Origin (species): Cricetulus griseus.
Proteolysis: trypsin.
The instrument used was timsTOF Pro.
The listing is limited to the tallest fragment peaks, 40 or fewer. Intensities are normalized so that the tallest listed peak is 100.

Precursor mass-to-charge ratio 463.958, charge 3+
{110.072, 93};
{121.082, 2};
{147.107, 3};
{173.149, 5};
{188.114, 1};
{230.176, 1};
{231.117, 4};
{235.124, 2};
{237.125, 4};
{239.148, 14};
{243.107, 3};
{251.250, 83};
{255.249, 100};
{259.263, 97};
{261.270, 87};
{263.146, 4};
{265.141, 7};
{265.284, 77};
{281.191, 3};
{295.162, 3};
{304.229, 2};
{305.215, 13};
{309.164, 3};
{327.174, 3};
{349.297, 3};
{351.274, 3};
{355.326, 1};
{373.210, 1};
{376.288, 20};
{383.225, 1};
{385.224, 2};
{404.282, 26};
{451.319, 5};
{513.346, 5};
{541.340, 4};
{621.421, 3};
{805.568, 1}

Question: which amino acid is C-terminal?
Lysine, K.

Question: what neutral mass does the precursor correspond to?
The neutral mass is 1388.852 Da, from (m/z − 1.00728) × 3.

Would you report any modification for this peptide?
Yes - a TMTpro tag on the N-terminus and a TMTpro tag on K7.

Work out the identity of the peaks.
[(110.07, "imm. H"), (305.22, "whole tag"), (376.29, "a1"), (385.22, "b4^2"), (404.28, "b1"), (451.32, "y1"), (513.35, "a2"), (541.34, "b2"), (621.42, "y3")]

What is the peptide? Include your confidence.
{"(+304.21)-VHMPGLK(+304.21)": "probable, 95%"}

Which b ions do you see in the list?
b1, b2 and b4.